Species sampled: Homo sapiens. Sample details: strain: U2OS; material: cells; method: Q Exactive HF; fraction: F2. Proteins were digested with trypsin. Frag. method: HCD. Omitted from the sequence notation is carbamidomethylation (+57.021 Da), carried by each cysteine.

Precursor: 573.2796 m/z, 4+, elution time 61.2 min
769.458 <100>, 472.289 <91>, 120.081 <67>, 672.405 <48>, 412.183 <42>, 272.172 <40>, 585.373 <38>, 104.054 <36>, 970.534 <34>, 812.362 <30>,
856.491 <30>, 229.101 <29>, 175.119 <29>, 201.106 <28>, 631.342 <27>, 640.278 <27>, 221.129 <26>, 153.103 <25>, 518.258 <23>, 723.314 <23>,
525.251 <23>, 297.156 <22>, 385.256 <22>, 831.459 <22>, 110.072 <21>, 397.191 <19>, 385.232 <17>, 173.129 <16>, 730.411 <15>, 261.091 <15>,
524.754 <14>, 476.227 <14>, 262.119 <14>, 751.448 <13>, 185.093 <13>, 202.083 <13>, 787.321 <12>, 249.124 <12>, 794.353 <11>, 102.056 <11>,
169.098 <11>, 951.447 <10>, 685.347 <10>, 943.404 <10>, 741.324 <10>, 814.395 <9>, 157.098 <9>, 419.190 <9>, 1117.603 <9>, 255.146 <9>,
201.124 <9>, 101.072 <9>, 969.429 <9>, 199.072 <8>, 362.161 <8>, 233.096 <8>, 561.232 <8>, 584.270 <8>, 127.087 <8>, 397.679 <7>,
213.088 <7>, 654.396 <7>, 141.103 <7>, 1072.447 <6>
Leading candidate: PMPAQDTAMETFNSPSLSLPR, probability 99%
Precursor mass error: +5.4 ppm | Intensity explained: 80% | Protein match: Prickle planar cell polarity protein 3 (PRICKLE3, O43900) | Protein positions: 577-597 | Order taken from the database: P1-M2, P3-A4
Matched peaks: 175.119 is y1, 272.172 is y2, 385.256 is y3, 472.289 is y4, 585.373 is y5, 672.405 is y6, 769.458 is y7, 385.232 is y7 2+, 856.491 is y8, 970.534 is y9, 1117.603 is y10, 229.101 is b2, 397.191 is b4, 525.251 is b5, 640.278 is b6, 741.324 is b7, 812.362 is b8, 943.404 is b9, 1072.447 is b10, 255.146 is y2-NH3, 654.396 is y6-H2O, 751.448 is y7-H2O, 723.314 is b7-H2O, 794.353 is b8-H2O, 201.106 is a2, 141.103 is int PA-CO, 157.098 is int SP-CO, 169.098 is int PA, 173.129 is int SL-CO, 185.093 is int SP, 201.124 is int SL, 202.083 is int NS, 221.129 is int TF-CO, 233.096 is int ME-CO, 249.124 is int TF, 261.091 is int ME, 262.119 is int FN, 297.156 is int PAQ, 412.183 is int PAQD, 584.270 is int PAQDTA, 101.072 is Q immonium, 102.056 is E immonium, 104.054 is M immonium, 120.081 is F immonium